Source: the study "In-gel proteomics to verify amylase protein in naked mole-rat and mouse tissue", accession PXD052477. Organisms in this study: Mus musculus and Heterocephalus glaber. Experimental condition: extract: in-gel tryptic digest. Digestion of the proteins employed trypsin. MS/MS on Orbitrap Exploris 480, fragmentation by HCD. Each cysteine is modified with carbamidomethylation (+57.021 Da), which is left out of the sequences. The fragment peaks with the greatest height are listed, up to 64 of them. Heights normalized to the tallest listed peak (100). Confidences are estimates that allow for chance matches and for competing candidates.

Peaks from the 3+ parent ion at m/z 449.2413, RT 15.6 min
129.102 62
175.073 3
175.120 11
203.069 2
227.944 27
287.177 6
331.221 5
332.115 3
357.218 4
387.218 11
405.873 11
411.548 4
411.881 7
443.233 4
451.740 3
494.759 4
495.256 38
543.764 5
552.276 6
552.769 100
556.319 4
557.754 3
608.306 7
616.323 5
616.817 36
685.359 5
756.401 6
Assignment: LKDSEAELQ[Deamidated]RR, 98%
Elemental formula: C55H96N18O21 | Calculated mass: 1344.6997 Da | Cleavages seen: 8 of 10 | Measured neutral mass: 1344.702 Da | Stretches of unproven order: A6-E7, L8-Q9
Ion assignments: 175.120 y1, 287.177 y4^2, 331.221 y2, 357.218 b3, 387.218 y6^2, 411.548 y10^3, 443.233 parent-H2O^3, 451.740 y7^2, 495.256 y8^2, 543.764 y9-H2O^2, 552.769 y9^2, 556.319 y4-NH3, 608.306 y10-NH3^2, 616.817 y10^2, 685.359 y5-NH3, 756.401 y6-NH3